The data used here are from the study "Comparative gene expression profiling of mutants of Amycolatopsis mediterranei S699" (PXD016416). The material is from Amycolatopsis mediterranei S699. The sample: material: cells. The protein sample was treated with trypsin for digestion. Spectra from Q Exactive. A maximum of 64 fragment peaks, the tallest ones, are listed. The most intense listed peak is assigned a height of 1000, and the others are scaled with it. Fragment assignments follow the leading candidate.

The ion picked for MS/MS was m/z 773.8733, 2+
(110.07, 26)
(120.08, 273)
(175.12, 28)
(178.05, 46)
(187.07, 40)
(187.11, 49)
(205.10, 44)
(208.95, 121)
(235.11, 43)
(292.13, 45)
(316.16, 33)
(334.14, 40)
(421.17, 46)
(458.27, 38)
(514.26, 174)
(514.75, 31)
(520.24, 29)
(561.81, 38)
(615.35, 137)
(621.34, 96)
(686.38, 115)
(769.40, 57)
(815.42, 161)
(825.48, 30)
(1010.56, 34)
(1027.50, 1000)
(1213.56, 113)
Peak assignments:
- 175.12: y_1 +R
- 615.35: y_5
- 686.38: y_6 +A
- 815.42: y_7 +E
- 1027.50: y_9 +PD
- 514.26: y_9(2+)
- 1213.56: y_11 +GE
- 187.11: b_2 +VS
- 520.24: b_5 +FGE
- 316.16: b_3-H2O
- 187.07: internal-GE
- 205.10: internal-FG
- 235.11: internal-SF
- 292.13: internal-SFG
- 334.14: internal-FGE
- 421.17: internal-SFGE
- 120.08: Imm-F
Suggested sequence: VSFGEPDEAPETLR (99%)
Calculated monoisotopic mass: 1545.7311 Da | Bonds covered: 7 of 13 | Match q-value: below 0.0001 | Precursor neutral mass: 1545.732 Da